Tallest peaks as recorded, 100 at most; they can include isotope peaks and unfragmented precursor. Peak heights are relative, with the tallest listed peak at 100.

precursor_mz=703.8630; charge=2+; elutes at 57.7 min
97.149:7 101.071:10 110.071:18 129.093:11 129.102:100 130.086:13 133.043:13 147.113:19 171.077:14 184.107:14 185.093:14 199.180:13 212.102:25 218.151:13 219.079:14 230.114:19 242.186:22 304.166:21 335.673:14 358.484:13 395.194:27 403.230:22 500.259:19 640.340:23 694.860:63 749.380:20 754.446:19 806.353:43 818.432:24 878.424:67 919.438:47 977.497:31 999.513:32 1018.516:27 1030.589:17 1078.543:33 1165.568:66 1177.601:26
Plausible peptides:
1) QTVTVESWETVK: 0.99
Mods: none | Chemical formula: C62H99N15O22 | Theoretical neutral mass: 1405.7089 Da | Precursor mass error: +1.8 ppm | Matched intensity: 43% | Cleavages seen: 6 of 11 | Protein: Ubiquitin-like domain-containing protein (TGME49_266970, S8EVY2) | Protein positions: 16-27
Peaks accounted for: 101.071 is a1, 129.102 is y1-H2O, 130.086 is y1-NH3, 147.113 is y1, 212.102 is b2-H2O, 230.114 is b2, 694.860 is p-H2O 2+, 749.380 is y6, 878.424 is y7, 977.497 is y8, 1078.543 is y9, 1177.601 is y10

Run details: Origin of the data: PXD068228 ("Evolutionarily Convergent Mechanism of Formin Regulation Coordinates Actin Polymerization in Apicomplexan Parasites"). Sample from Toxoplasma gondii ME49. Proteolytic enzyme: trypsin. Recorded on Orbitrap Eclipse.